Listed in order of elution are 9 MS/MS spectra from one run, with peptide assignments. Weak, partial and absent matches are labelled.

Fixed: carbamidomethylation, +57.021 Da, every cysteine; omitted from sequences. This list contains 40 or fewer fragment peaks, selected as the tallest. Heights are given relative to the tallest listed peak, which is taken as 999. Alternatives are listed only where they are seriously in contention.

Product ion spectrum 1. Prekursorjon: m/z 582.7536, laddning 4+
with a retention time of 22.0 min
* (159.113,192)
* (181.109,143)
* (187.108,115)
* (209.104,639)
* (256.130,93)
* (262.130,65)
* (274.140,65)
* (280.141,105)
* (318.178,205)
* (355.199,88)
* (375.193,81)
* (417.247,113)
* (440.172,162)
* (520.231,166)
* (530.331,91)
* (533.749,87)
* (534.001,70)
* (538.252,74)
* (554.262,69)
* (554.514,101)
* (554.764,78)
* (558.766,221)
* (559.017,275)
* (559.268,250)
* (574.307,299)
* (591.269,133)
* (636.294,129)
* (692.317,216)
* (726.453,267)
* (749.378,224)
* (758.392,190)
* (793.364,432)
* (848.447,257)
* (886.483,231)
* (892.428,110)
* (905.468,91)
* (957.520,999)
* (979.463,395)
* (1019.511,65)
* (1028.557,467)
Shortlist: {"METEEIKM[Oxidation]NEDAEEDGGEKK": "low", "M[Oxidation]ETEEIKMNEDAEEDGGEKK": "very low"}
The peaks do not settle the modification site.
Explained peaks (top candidate): no assignments
Apparently also in the isolation window: HAACPVLVGNK, 2+, precursor 583.31. Ions: b2 209.104, b3 280.141, y3 318.178, y4 417.247, b4 440.172, y5 530.331, b6 636.294, y7 726.453, b7 749.378, b8 848.447, y8 886.483, b9 905.468, y9 957.520, b10 1019.511, y10 1028.557

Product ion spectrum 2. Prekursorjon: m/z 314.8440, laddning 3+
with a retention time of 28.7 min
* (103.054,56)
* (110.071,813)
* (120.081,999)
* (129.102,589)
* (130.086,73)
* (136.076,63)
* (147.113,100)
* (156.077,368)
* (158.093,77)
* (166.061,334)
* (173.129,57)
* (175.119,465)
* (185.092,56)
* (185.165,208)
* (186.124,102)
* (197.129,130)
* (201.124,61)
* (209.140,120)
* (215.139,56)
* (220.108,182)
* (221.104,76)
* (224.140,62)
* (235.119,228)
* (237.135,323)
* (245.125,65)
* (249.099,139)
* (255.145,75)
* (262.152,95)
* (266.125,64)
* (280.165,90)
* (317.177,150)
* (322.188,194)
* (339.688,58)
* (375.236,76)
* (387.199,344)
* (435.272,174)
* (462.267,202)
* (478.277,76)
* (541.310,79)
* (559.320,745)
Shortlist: {"FVHPSLSR": "high"}
Explained peaks:
110.071	Imm-H
120.081	Imm-F
158.093	y1-17
173.129	internal-SL-28
175.119	y1
185.092	internal-PS
201.124	internal-SL
209.140	internal-VH-28
235.119	internal-HP
237.135	internal-VH
245.125	y2-17
262.152	y2
280.165	y5^2
339.688	y6-18^2
375.236	y3
462.267	y4
541.310	y5-18
559.320	y5

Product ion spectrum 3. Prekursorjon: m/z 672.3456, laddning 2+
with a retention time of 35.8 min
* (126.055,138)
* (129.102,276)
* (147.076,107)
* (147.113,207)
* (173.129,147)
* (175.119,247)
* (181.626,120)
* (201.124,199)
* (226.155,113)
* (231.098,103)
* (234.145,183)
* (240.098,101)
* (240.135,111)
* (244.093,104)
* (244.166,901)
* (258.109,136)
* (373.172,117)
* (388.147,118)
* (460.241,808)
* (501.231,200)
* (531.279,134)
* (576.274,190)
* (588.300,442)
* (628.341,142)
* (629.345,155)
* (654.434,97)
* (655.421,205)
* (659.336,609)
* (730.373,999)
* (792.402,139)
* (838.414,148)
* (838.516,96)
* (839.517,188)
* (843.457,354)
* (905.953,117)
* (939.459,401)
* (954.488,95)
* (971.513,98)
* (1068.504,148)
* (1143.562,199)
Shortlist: {"LSGDQLAAGAPESK": "high"}
Explained peaks:
129.102	y1-18
147.113	y1
173.129	a2
201.124	b2
234.145	y2
240.135	b3-18
244.093	internal-DQ
373.172	b4
388.147	internal-SGDQ
460.241	y4
501.231	b5
531.279	y5
588.300	y6
659.336	y7
730.373	y8
843.457	y9
954.488	y10-17
971.513	y10
1143.562	y12

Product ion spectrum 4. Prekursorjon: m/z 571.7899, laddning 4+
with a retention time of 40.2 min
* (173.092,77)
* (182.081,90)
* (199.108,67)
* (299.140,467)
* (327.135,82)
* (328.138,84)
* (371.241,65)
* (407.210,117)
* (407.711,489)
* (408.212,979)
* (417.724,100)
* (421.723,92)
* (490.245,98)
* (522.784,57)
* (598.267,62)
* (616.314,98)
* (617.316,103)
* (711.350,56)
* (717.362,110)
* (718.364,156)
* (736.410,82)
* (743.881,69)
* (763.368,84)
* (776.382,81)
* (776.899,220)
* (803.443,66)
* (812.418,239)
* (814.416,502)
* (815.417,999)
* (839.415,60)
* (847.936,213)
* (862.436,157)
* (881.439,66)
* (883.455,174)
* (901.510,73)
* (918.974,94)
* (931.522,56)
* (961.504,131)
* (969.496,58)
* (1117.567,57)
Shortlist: {"SSTATAAAAGQIHHVTENGGLYK": "fairly high"}
Explained peaks:
743.881	b16-18^2
763.368	y7-17
776.899	y14^2
812.418	y15^2
839.415	y16-17^2
847.936	y16^2
881.439	y8
883.455	y17^2
918.974	y18^2
969.496	y19^2
1117.567	y10

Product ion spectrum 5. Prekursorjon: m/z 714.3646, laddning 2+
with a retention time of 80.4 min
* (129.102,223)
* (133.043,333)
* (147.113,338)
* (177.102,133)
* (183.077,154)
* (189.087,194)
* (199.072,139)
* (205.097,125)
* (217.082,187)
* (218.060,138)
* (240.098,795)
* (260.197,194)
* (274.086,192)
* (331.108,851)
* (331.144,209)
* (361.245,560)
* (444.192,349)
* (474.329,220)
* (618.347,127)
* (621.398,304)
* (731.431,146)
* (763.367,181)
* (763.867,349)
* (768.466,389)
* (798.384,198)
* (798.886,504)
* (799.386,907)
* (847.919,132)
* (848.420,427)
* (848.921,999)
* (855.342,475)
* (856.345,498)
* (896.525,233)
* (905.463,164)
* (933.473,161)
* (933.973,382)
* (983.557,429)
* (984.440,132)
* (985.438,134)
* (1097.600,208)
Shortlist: {"DTNNSQFFITLK": "high"}
Explained peaks:
129.102	y1-18
147.113	y1
189.087	a2
199.072	b2-18
217.082	b2
260.197	y2
361.245	y3
474.329	y4
621.398	y5
768.466	y6
896.525	y7
983.557	y8
1097.600	y9

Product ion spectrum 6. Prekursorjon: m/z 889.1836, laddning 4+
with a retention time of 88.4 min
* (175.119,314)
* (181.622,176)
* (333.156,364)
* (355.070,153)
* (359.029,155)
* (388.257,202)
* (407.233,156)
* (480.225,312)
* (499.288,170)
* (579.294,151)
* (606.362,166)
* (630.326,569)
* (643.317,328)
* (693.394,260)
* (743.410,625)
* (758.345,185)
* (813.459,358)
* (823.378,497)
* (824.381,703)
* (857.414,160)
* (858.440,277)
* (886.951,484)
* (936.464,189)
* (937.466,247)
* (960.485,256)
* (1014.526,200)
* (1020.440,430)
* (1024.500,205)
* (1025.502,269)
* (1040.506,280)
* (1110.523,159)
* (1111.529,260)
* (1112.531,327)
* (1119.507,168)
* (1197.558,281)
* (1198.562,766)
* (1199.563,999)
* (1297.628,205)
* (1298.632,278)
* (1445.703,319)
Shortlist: {"SAQVLIGQDPSSYQCFGPAGTVEAARPFSDLER": "low"}
Explained peaks:
175.119	y1
499.288	b5
858.440	y16^2
886.951	y17^2
960.485	y18^2
1040.506	y19^2
Apparently also in the isolation window: GFQFVSSSLPDICYR, 2+, precursor 888.43. Ions: b3 333.156, b4 480.225, b5 579.294, y6 823.378, y7 936.464, y9 1110.523, y10 1197.558

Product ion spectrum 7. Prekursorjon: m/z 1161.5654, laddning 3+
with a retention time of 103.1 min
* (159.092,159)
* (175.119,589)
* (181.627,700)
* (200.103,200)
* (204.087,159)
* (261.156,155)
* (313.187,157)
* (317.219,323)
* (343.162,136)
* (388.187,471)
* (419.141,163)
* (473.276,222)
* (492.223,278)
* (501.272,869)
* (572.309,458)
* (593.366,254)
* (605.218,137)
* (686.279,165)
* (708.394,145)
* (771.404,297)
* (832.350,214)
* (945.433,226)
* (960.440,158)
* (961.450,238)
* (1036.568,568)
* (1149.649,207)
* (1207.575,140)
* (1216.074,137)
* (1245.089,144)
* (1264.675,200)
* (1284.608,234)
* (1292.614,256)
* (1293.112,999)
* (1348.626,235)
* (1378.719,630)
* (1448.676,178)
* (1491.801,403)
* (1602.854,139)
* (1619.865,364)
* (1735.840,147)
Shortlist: {"[Gln->pyro-Glu]-QYLLAQAQPGPWEFHSGVLTSQTPEEICANK": "fairly high"}
Explained peaks:
159.092	Imm-W
261.156	y2
313.187	internal-LAQ
388.187	b3
473.276	a4
492.223	y4
501.272	b4
572.309	b5
771.404	b7
960.440	y8
1292.614	y23^2
1448.676	b13-17

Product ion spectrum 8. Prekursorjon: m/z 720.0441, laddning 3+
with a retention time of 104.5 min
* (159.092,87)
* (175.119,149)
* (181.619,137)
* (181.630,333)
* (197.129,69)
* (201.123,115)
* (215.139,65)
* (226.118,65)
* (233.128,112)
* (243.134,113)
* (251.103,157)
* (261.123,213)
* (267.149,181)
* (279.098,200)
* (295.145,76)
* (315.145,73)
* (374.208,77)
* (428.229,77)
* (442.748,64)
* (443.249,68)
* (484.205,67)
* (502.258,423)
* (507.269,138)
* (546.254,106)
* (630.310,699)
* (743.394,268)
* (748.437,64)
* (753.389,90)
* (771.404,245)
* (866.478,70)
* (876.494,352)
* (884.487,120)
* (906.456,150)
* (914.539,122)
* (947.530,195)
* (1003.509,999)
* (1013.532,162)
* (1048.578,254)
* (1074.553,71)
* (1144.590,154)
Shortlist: {"WQLLTELEAAPYLPQEEK": "high"}
Explained peaks:
159.092	Imm-W
197.129	internal-LT-18
215.139	internal-LT
226.118	internal-PQ
233.128	internal-PY-28
243.134	internal-EL
261.123	internal-PY
315.145	b2
374.208	internal-PYL
428.229	b3
484.205	internal-PQEE
502.258	y8^2
630.310	y5
743.394	y6
753.389	b6-18
771.404	b6
866.478	b7-18
884.487	b7
906.456	y7
1003.509	y8
1013.532	b8
1074.553	y9

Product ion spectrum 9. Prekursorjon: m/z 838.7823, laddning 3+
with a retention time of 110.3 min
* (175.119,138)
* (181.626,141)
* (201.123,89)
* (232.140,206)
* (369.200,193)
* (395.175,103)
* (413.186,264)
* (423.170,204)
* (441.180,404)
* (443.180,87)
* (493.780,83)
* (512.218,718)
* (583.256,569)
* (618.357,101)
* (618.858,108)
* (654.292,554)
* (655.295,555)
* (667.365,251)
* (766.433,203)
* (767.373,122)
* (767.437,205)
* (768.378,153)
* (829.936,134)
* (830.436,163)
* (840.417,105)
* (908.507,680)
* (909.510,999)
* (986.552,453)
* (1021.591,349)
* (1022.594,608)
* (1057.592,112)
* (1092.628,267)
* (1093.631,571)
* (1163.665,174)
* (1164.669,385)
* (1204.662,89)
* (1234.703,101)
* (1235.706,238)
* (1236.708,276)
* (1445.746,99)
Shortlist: {"SIQQVLQSQDSPSTMELAVAILR": "low"}
Explained peaks:
175.119	y1
201.123	b2

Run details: In terms of species, the sample is from Cricetulus griseus. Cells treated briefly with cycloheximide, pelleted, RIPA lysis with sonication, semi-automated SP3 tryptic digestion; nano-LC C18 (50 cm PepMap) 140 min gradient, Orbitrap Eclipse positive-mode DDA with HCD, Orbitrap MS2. Sample conditions: strain: CHO-K1GS (non-antibody producing); material: cell pellet; medium: CD FortiCHO with 4 mM L-glutamine; treatment: cycloheximide before harvest; dose: 100 µg/ml for 5 min; time: 96 h (exponential phase). The proteins underwent trypsin digestion. Mass spectrometer: Orbitrap Eclipse. Fragmentation method: HCD.